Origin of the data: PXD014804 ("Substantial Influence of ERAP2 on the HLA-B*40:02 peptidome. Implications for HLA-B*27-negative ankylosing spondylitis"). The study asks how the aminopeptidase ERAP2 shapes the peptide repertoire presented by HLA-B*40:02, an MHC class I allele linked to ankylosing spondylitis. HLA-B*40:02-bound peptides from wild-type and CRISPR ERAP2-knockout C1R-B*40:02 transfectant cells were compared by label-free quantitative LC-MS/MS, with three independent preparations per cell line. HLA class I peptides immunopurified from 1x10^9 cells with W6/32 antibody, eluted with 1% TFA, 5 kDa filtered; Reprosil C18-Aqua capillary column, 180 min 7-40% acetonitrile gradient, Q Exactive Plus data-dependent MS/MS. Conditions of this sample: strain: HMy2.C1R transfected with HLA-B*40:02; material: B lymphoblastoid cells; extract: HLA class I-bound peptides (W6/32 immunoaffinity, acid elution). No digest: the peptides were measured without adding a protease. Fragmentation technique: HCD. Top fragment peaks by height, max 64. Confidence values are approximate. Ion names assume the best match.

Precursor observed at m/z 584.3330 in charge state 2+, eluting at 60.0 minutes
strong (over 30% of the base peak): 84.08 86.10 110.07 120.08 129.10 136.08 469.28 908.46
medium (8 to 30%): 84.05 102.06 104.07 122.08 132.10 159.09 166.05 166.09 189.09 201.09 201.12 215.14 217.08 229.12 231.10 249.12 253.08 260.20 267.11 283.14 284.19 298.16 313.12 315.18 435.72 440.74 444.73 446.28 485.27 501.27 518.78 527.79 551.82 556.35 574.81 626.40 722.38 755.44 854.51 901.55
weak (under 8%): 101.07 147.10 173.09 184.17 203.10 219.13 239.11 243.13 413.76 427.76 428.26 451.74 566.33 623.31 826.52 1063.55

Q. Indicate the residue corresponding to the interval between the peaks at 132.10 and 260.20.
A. For a gap of 128.10, the match is lysine (K), with residue mass 128.09.

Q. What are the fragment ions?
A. 86.10 (immonium L/I), 84.08 (immonium K-NH3), 110.07 (immonium H), 908.46 (b7), 722.38 (b6), 260.20 (y2), 518.78 (b8 2+), 267.11 (b2), 755.44 (y6-H2O), 102.06 (immonium E), 132.10 (y1), 159.09 (immonium W), 446.28 (y3), 84.05 (immonium E-H2O), 901.55 (y7), 239.11 (a2), 623.31 (b5)

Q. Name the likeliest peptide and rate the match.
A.
* HEKDLVWKL - confident, 99%